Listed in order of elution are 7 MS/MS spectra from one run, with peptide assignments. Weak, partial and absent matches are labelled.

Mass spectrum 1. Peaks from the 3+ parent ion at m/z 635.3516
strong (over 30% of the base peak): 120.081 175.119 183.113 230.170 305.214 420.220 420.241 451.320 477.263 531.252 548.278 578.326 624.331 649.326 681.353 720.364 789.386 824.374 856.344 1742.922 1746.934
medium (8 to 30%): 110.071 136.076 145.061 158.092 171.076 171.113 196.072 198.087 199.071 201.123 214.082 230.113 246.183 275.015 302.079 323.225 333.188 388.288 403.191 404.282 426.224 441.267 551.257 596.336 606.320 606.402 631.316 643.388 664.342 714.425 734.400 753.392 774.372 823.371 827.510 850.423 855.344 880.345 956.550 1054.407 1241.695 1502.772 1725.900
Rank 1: [TMTpro]-VEEERELAGQGLLR picked at isotope +1
ID confidence: 85%
Alternative assignments: nothing close
Modifications: a TMTpro tag on the N-terminus; Chemical formula: C75[13C]7H140N22[15N]2O27; Matched intensity: 13%; Cleavages seen: 8 of 13; Protein match: Pleckstrin homology-like domain family B member 1 (Phldb1, Q6PDH0); Location: 824-837; Order taken from the database: E4-R5, G9-G11
Marked peaks: 158.092 is y1-NH3+, 175.119 is y1+, 305.214 is whole tag, 404.282 is b1+, 643.388 is y6+, 714.425 is y7+, 827.510 is y8+, 956.550 is y9+, 1241.695 is y11+, 1502.772 is b11+

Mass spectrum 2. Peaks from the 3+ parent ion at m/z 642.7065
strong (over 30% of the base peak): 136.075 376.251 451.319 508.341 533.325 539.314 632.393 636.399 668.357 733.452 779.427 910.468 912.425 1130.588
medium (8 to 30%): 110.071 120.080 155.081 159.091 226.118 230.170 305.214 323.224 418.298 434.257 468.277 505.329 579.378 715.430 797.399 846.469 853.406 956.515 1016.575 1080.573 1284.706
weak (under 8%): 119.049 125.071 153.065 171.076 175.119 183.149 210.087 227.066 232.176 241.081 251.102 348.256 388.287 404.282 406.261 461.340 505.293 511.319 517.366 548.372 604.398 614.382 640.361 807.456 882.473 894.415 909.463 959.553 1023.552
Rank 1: [TMTpro]-EVVM[Oxidation]MIGLPGAGK[TMTpro]
ID confidence: 99%
Alternative assignments: nothing close
Modifications: a TMTpro tag on the N-terminus, oxidation on M4 and a TMTpro tag on K13; Chemical formula: C73[13C]14H150N16[15N]4O23S2; Precursor error: +0.1 ppm; Matched intensity: 54%; Cleavages seen: 12 of 12; Protein match: Heterogeneous nuclear ribonucleoprotein U (Hnrnpu, Q8VEK3); Location: 474-486; Order taken from the database: none
Marked peaks: 155.081 is internal PG, 226.118 is internal PGA, 305.214 is whole tag, 406.261 is a1+, 434.257 is b1+, 451.319 is y1+, 505.329 is a2+, 508.341 is y2+, 533.325 is b2+, 579.378 is y3+, 604.398 is a3+, 614.382 is b3-H2O+, 632.393 is b3+, 636.399 is y4+, 715.430 is b4-CH4SO+, 733.452 is y5+, 779.427 is b4+, 846.469 is b5-CH4SO+, 882.473 is a5+, 910.468 is b5+, 959.553 is b6-CH4SO+, 1016.575 is b7-CH4SO+, 1023.552 is b6+, 1080.573 is b7+

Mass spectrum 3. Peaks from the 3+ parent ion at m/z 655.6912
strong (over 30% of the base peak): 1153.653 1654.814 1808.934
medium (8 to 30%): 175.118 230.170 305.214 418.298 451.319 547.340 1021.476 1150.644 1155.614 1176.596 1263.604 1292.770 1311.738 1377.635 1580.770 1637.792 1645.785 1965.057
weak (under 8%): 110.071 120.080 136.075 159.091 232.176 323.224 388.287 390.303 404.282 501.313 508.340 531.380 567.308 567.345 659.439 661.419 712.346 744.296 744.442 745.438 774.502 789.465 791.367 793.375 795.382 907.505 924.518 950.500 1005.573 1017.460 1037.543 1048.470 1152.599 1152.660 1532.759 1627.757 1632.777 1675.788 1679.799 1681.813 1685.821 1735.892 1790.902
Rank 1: [TMTpro]-LEIEPEWAYGK[TMTpro] with a sodium ion in place of a proton (+21.982 Da); the site is not settled
ID confidence: 40%
Alternative assignments: nothing close
Marked peaks: 136.075 is immonium Y, 159.091 is immonium W, 305.214 is whole tag, 390.303 is a1+, 418.298 is b1+, 451.319 is y1+, 508.340 is y2+, 547.340 is b2+, 789.465 is b4+, 1037.543 is b6+, 1176.596 is y7+, 1965.057 is p+

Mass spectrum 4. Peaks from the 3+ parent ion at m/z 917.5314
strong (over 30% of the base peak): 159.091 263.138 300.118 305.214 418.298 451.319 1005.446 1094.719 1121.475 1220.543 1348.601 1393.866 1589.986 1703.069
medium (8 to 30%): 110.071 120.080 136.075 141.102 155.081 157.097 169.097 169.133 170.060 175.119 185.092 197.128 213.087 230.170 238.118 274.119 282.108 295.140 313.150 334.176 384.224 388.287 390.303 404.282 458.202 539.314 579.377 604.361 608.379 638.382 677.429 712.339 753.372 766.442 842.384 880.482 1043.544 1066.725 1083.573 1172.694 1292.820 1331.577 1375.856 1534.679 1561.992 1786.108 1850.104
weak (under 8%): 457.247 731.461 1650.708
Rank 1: [TMTpro]-LPFK[TMTpro]PTTPVIM[Oxidation]VGPGTGVAPF
ID confidence: 45%
Alternative assignments: [TMTpro]-LPFK[TMTpro]PTTPVIMVGP[Oxidation]GTGVAPF (confidence 40%)
Positional isomers that this scan does not fully resolve.
Protein match: NADPH--cytochrome P450 reductase (Por, P37040); Location: 520-540
Marked peaks (best match): 120.080 is immonium F, 263.138 is y2+, 305.214 is whole tag, 313.150 is internal GPGT, 334.176 is y3+, 390.303 is a1+, 418.298 is b1+, 457.247 is internal PVIM[Oxidation], 677.429 is internal PFK[TMTpro], 1066.725 is a4+, 1094.719 is b4+, 1292.820 is b6+, 1375.856 is b7-H2O+, 1393.866 is b7+, 1561.992 is a9+, 1589.986 is b9+, 1703.069 is b10+, 1786.108 is b11-CH4SO+, 1850.104 is b11+

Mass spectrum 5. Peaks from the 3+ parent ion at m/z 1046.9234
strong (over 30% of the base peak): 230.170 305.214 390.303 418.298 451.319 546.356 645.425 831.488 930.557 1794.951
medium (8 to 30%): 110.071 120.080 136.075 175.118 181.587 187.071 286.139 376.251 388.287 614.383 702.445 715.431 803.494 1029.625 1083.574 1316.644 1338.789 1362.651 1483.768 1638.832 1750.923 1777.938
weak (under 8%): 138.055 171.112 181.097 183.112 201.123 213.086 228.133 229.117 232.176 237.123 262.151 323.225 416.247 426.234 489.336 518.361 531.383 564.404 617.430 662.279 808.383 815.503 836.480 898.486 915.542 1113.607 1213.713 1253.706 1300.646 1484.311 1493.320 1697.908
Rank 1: [TMTpro]-LQVGEVVTTIPTIGFNVETVTYK[TMTpro] + a sodium ion in place of a proton (+21.982 Da) (site open)
ID confidence: 90%
Alternative assignments: nothing close
Protein match: ADP-ribosylation factor-like protein 1 (Arl1, P61211); Location: 37-59
Marked peaks: 120.080 is immonium F, 136.075 is immonium Y, 171.112 is internal IG, 183.112 is internal VT-H2O, 187.071 is internal GE, 201.123 is internal VT, 228.133 is internal QV, 229.117 is internal EV, 286.139 is internal VGE, 305.214 is whole tag, 390.303 is a1+, 418.298 is b1+, 451.319 is y1+, 518.361 is a2+, 546.356 is b2+, 614.383 is y2+, 617.430 is a3+, 645.425 is b3+, 702.445 is b4+, 715.431 is y3+, 803.494 is a5+, 831.488 is b5+, 915.542 is y5+, 930.557 is b6+, 1029.625 is b7+, 1213.713 is b9-H2O+, 1483.768 is y10+, 1697.908 is y12+, 1777.938 is y13-NH3+, 1794.951 is y13+

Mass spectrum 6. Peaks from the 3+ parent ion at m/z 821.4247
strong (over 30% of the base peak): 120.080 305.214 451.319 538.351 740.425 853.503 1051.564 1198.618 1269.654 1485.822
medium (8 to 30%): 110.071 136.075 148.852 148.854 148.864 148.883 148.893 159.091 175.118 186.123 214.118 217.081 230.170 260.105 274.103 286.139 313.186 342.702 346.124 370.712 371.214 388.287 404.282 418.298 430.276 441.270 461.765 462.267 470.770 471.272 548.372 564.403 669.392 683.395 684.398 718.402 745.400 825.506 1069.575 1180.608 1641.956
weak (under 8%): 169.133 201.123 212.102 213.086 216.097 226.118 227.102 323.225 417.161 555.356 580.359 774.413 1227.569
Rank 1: NVVSQFVSSMSASADVLAMSK[TMTpro]
ID confidence: 90%
Alternative assignments: nothing close
Modifications: a TMTpro tag on K21; Chemical formula: C99[13C]7H177N25[15N]2O35S2; Precursor error: +0.2 ppm; Matched intensity: 30%; Cleavages seen: 7 of 20; Protein match: Cytochrome b-c1 complex subunit Rieske, mitochondrial (Uqcrfs1, Q9CR68); Location: 131-151; Order taken from the database: N1-V2, S4-V7, S8-L17
Marked peaks: 120.080 is immonium F, 186.123 is a2+, 214.118 is b2+, 274.103 is internal SAD, 286.139 is internal ADV, 305.214 is whole tag, 313.186 is b3+, 451.319 is y1+, 538.351 is y2+, 669.392 is y3+, 740.425 is y4+, 774.413 is b7+

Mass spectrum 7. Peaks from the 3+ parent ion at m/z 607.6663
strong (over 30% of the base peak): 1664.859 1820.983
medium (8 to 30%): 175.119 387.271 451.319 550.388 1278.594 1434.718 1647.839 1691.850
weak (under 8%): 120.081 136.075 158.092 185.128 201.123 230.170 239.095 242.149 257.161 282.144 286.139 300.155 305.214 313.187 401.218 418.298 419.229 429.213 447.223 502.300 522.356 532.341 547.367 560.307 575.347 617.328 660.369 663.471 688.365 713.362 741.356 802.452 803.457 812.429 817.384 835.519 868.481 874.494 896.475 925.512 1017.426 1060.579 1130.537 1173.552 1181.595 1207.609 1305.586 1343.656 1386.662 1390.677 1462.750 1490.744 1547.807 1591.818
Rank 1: [TMTpro]-INVNEIFYDLVR plus a sodium ion in place of a proton (+21.982 Da), site not determined
ID confidence: 90%
Alternative assignments: nothing close
Marked peaks: 120.081 is immonium F, 136.075 is immonium Y, 158.092 is y1-NH3+, 175.119 is y1+, 257.161 is y2-NH3+, 305.214 is whole tag, 387.271 is y3+, 418.298 is b1+, 502.300 is y4+, 532.341 is b2+, 812.429 is y6+, 868.481 is a5+, 896.475 is b5+, 925.512 is y7+, 1173.552 is y9-NH3+, 1386.662 is y11-NH3+, 1434.718 is b9+, 1547.807 is b10+, 1820.983 is p+

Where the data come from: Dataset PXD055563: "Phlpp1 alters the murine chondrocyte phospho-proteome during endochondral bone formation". The sample comes from Mus musculus. Sample details: material: chondrocytes; extract: total protein (unenriched); fraction: 03. enzyme=trypsin. Which instrument? Orbitrap Fusion Lumos.